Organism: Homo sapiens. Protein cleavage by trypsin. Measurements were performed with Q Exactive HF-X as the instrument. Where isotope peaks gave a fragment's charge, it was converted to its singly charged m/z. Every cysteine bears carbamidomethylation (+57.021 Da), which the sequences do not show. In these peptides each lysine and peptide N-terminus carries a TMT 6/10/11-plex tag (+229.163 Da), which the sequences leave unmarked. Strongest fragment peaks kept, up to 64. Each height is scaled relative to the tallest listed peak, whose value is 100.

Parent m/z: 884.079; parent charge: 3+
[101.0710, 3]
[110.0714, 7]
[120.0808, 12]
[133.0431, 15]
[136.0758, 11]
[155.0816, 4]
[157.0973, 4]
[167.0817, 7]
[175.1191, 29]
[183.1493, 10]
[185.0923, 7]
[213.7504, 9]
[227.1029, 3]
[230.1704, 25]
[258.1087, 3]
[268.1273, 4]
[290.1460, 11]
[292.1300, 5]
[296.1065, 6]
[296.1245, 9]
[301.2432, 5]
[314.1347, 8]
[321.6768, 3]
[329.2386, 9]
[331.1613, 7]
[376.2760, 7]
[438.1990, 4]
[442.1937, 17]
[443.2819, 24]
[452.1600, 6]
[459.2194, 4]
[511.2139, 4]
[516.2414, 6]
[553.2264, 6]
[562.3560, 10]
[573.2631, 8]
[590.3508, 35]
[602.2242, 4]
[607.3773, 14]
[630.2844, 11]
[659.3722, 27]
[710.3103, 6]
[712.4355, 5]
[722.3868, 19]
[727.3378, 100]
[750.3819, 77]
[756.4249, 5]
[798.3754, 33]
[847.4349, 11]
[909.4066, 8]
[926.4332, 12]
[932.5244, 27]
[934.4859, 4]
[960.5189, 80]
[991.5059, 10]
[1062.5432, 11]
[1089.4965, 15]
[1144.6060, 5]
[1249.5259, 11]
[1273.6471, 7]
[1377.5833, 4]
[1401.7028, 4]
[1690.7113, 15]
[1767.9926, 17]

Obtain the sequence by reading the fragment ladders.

With m/z 884.079 and charge 3+, the precursor has a neutral mass of 2649.215 Da.

Reading from the C-terminal end, the y series starts at water plus a proton (19.018):
y1 175.1191: +156.1013 = R
y2 290.1460: +115.0269 = D
y4 516.2414: +226.0954 = perhaps E + P (order unknown)
y5 573.2631: +57.0217 = G
y6 630.2844: +57.0213 = G
y7 727.3378: +97.0534 = P
y8 798.3754: +71.0376 = A
y9 926.4332: +128.0578 = Q
y10 1089.4965: +163.0633 = Y
y11 1249.5259: +160.0294 = C(+57.02)
y12 1377.5833: +128.0574 = Q
y ion 1690.7113: +313.1280 = a stretch that the mass alone does not identify
Intact peptide (MH+) less the final y ion: 959.51 = a stretch that the mass alone does not identify

b ions: N-terminus first, starting mass one proton (1.007):
b1 329.2386: +328.2313 = V with the terminal +229.16
b2 443.2819: +114.0433 = N
b3 590.3508: +147.0689 = F
b4 750.3819: +160.0311 = C(+57.02)
b5 847.4349: +97.0530 = P
b6 960.5189: +113.0840 = L/I
b8 1144.6060: +184.0871 = perhaps P + S (order unknown)
b9 1273.6471: +129.0411 = E
b10 1401.7028: +128.0557 = Q

These singly charged ions give only part of the sequence: VNFCPL[gap 184.0871]EQCYQAPGG[gap 226.0954]DR. Each L may be isoleucine.

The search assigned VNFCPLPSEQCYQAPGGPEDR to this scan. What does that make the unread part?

The gap of 184.0871 is PS, calculated 184.085.
The gap of 226.0954 is PE, calculated 226.095.
The peptide's calculated mass is 2649.215 Da.

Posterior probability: 0.99
Peaks accounted for: 727.3378 = y7 | 960.5189 = b6 | 750.3819 = b4 | 590.3508 = b3 | 798.3754 = y8 | 175.1191 = y1 | 932.5244 = a6 | 230.1704 = whole tag | 443.2819 = b2 | 722.3868 = a4 | 442.1937 = int. PSEQ | 1089.4965 = y10 | 133.0431 = imm(C(cam)) | 1690.7113 = y15 | 120.0808 = imm(F) | 926.4332 = y9 | 847.4349 = b5 | 630.2844 = y6 | 136.0758 = imm(Y) | 1249.5259 = y11 | 290.1460 = y2 | 562.3560 = a3 | 296.1245 = int. PSE-H2O | 329.2386 = b1 | 314.1347 = int. PSE | 573.2631 = y5 | 909.4066 = y9-NH3 | 185.0923 = int. PS | 1273.6471 = b9 | 167.0817 = int. PS-H2O | 553.2264 = int. PGGPED | 516.2414 = y4 | 710.3103 = y7-NH3 | 452.1600 = int. QCY | 301.2432 = a1 | 292.1300 = int. YQ | 1144.6060 = b8 | 155.0816 = int. PG | 438.1990 = int. PGGPE | 1377.5833 = y12 | 1401.7028 = b10 | 157.0973 = int. PS-CO | 602.2242 = int. PSEQC | 101.0710 = imm(Q) | 227.1029 = int. PE | 258.1087 = int. EQ